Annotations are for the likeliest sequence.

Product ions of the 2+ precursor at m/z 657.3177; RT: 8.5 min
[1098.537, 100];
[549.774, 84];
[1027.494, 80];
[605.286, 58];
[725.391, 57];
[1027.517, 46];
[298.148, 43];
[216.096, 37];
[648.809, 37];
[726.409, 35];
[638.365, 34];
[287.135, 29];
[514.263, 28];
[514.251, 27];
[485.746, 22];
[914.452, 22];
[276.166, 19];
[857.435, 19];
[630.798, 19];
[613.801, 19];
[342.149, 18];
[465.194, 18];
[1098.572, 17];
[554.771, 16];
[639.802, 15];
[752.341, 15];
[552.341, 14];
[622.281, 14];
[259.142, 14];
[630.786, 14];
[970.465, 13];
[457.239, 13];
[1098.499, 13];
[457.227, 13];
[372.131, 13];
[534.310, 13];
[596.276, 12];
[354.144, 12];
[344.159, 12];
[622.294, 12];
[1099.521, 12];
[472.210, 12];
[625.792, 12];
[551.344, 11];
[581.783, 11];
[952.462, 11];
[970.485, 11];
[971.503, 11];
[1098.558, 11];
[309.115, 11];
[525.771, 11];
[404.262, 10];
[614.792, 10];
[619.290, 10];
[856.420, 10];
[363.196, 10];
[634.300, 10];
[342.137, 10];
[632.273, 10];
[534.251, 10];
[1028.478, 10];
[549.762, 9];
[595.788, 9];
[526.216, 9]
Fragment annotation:
mz,ion
216.096,b2
259.142,a3
276.166,y2
287.135,b3
344.159,b4
363.196,y6++
404.262,y3
457.227,y8++
485.746,y9++
514.251,y10++
534.310,y4-NH3
549.774,y11++
605.286,y12-NH3++
613.801,y12++
638.365,y5
648.809,p-NH3++
725.391,y6
856.420,y7
952.462,y9-H2O
970.485,y9
1027.494,y10
1098.537,y11
Plausible peptides:
* SQAGGGMSSFKTR, probability 99%
Elemental formula: C53H88N18O19S
Monoisotopic mass: 1312.6194 Da
Matched intensity: 53%
Cleavages seen: 10 of 12
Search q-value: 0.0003
Source protein: Seminal vesicle secretory protein 5 (Svs5, P30933)
Residues: 103-115
Precursor neutral mass: 1312.621 Da

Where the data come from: organism=Mus musculus. Experimental condition: material: muscle; extract: endogenous peptide extract. The peptides went into the measurement without being digested by a protease. The mass spectrometer was timsTOF HT.